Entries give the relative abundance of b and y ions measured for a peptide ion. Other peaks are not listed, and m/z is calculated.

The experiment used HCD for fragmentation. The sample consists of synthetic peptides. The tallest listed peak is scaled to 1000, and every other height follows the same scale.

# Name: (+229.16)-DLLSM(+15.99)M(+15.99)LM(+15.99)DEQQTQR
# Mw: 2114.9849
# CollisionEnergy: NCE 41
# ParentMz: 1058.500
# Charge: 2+
peak 175.119 / 200 (y(1)+)
peak 303.178 / 80 (y(2)+)
peak 345.197 / 1000 (b(1)+)
peak 404.225 / 60 (y(3)+)
peak 458.281 / 650 (b(2)+)
peak 532.284 / 40 (y(4)+)
peak 571.365 / 450 (b(3)+)
peak 658.397 / 270 (b(4)+)
peak 660.342 / 170 (y(5)+)
peak 789.385 / 410 (y(6)+)
peak 805.433 / 20 (b(5)+)
peak 886.405 / 10 (y(14)++)
peak 904.412 / 70 (y(7)+)
peak 952.468 / 10 (b(6)+)
peak 1065.552 / 10 (b(7)+)

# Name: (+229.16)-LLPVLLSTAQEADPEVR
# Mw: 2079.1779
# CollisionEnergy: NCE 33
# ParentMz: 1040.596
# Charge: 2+
peak 175.119 / 80 (y(1)+)
peak 274.187 / 240 (y(2)+)
peak 343.254 / 460 (b(1)+)
peak 456.338 / 480 (b(2)+)
peak 500.283 / 1000 (y(4)+)
peak 652.460 / 120 (b(4)+)
peak 686.347 / 20 (y(6)+)
peak 765.544 / 120 (b(5)+)
peak 878.628 / 70 (b(6)+)
peak 1202.565 / 20 (y(11)+)
peak 1315.649 / 30 (y(12)+)
peak 1580.910 / 80 (b(13)+)
peak 1624.854 / 150 (y(15)+)
peak 1737.938 / 30 (y(16)+)

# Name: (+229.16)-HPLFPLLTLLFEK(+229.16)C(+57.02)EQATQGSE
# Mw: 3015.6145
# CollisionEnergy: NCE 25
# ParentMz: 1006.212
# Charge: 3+
peak 148.060 / 92 (y(1)+)
peak 235.092 / 92 (y(2)+)
peak 292.114 / 77 (y(3)+)
peak 362.721 / 31 (b(4)++)
peak 367.229 / 231 (b(1)+)
peak 420.173 / 461 (y(4)+)
peak 467.789 / 123 (b(6)++)
peak 521.220 / 461 (y(5)+)
peak 524.331 / 123 (b(7)++)
peak 574.855 / 323 (b(8)++)
peak 577.366 / 46 (b(3)+)
peak 592.257 / 323 (y(6)+)
peak 631.397 / 415 (b(9)++)
peak 687.939 / 600 (b(10)++)
peak 720.316 / 185 (y(7)+)
peak 724.434 / 169 (b(4)+)
peak 761.473 / 185 (b(11)++)
peak 825.995 / 231 (b(12)++)
peak 849.358 / 46 (y(8)+)
peak 934.571 / 46 (b(6)+)
peak 1004.624 / 1000 (b(13)++)
peak 1009.389 / 123 (y(9)+)
peak 1047.655 / 77 (b(7)+)
peak 1084.639 / 323 (b(14)++)
peak 1149.160 / 646 (b(15)++)
peak 1213.190 / 923 (b(16)++)
peak 1248.708 / 908 (b(17)++)
peak 1261.787 / 62 (b(9)+)
peak 1299.232 / 569 (b(18)++)
peak 1363.261 / 154 (b(19)++)
peak 1366.647 / 123 (y(10)+)
peak 1374.871 / 92 (b(10)+)
peak 1391.772 / 31 (b(20)++)
peak 1495.690 / 77 (y(11)+)
peak 1642.758 / 46 (y(12)+)

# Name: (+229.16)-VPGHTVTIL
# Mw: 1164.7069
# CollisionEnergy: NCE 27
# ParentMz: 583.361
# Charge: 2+
peak 245.186 / 49 (y(2)+)
peak 310.690 / 66 (b(4)++)
peak 329.239 / 82 (b(1)+)
peak 346.234 / 33 (y(3)+)
peak 361.213 / 377 (b(5)++)
peak 410.748 / 361 (b(6)++)
peak 461.271 / 1000 (b(7)++)
peak 483.313 / 16 (b(3)+)
peak 517.813 / 246 (b(8)++)
peak 620.372 / 66 (b(4)+)
peak 721.419 / 49 (b(5)+)
peak 820.488 / 66 (b(6)+)
peak 837.483 / 33 (y(8)+)
peak 921.536 / 16 (b(7)+)

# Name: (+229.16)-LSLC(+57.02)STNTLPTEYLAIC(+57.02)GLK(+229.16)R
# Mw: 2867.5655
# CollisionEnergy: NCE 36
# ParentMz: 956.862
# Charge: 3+
peak 175.119 / 260 (y(1)+)
peak 343.254 / 420 (b(1)+)
peak 351.745 / 60 (y(4)++)
peak 430.286 / 400 (b(2)+)
peak 431.760 / 70 (y(5)++)
peak 488.302 / 90 (y(6)++)
peak 523.821 / 160 (y(7)++)
peak 532.377 / 50 (y(2)+)
peak 543.370 / 380 (b(3)+)
peak 580.363 / 110 (y(8)++)
peak 661.894 / 230 (y(9)++)
peak 702.482 / 110 (y(4)+)
peak 703.401 / 450 (b(4)+)
peak 726.416 / 60 (y(10)++)
peak 790.433 / 300 (b(5)+)
peak 825.466 / 1000 (y(12)++)
peak 862.513 / 350 (y(5)+)
peak 882.008 / 180 (y(13)++)
peak 891.481 / 360 (b(6)+)
peak 932.532 / 80 (y(14)++)
peak 975.597 / 280 (y(6)+)
peak 989.553 / 80 (y(15)++)
peak 1005.524 / 420 (b(7)+)
peak 1046.634 / 540 (y(7)+)
peak 1083.593 / 90 (y(17)++)
peak 1106.571 / 710 (b(8)+)
peak 1159.718 / 320 (y(8)+)
peak 1163.609 / 110 (y(18)++)
peak 1219.655 / 760 (b(9)+)
peak 1220.151 / 50 (y(19)++)
peak 1263.667 / 180 (y(20)++)
peak 1322.782 / 310 (y(9)+)
peak 1347.734 / 90 (b(20)++)
peak 1451.824 / 80 (y(10)+)
peak 1546.798 / 50 (b(12)+)
peak 1552.872 / 150 (y(11)+)
peak 1649.925 / 970 (y(12)+)
peak 1763.009 / 100 (y(13)+)

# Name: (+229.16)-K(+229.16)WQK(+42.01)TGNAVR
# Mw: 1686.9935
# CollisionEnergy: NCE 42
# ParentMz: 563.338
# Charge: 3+
peak 175.119 / 1000 (y(1)+)
peak 274.187 / 60 (y(2)+)
peak 294.218 / 220 (b(1)++)
peak 345.224 / 80 (y(3)+)
peak 387.257 / 160 (b(2)++)
peak 451.287 / 260 (b(3)++)
peak 459.267 / 30 (y(4)+)
peak 516.289 / 170 (y(5)+)
peak 536.339 / 270 (b(4)++)
peak 586.863 / 160 (b(5)++)
peak 587.428 / 70 (b(1)+)
peak 615.374 / 260 (b(6)++)
peak 617.337 / 270 (y(6)+)
peak 672.395 / 690 (b(7)++)
peak 707.914 / 190 (b(8)++)
peak 757.448 / 80 (b(9)++)
peak 787.442 / 200 (y(7)+)
peak 901.566 / 40 (b(3)+)
peak 915.501 / 140 (y(8)+)
peak 1101.580 / 180 (y(9)+)

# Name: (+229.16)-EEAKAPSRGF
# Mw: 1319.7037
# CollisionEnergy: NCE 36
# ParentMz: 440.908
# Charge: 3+
peak 166.086 / 50 (y(1)+)
peak 282.150 / 230 (y(5)++)
peak 359.213 / 210 (b(1)+)
peak 379.209 / 30 (y(3)+)
peak 379.716 / 200 (b(5)++)
peak 466.241 / 260 (y(4)+)
peak 488.255 / 740 (b(2)+)
peak 559.292 / 370 (b(3)+)
peak 563.294 / 1000 (y(5)+)
peak 634.331 / 400 (y(6)+)
peak 687.387 / 170 (b(4)+)
peak 762.426 / 40 (y(7)+)

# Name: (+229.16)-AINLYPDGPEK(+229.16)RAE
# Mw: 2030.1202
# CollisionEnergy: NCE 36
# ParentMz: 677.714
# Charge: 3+
peak 301.207 / 90 (b(1)+)
peak 366.732 / 90 (y(4)++)
peak 414.291 / 70 (b(2)+)
peak 479.780 / 10 (y(6)++)
peak 508.290 / 1000 (y(7)++)
peak 528.334 / 180 (b(3)+)
peak 614.330 / 50 (y(9)++)
peak 641.418 / 190 (b(4)+)
peak 695.862 / 20 (y(10)++)
peak 732.457 / 10 (y(4)+)
peak 804.482 / 100 (b(5)+)
peak 809.425 / 20 (y(12)++)
peak 865.967 / 20 (y(13)++)
peak 1015.573 / 50 (y(7)+)
peak 1016.561 / 160 (b(7)+)
peak 1227.653 / 40 (y(9)+)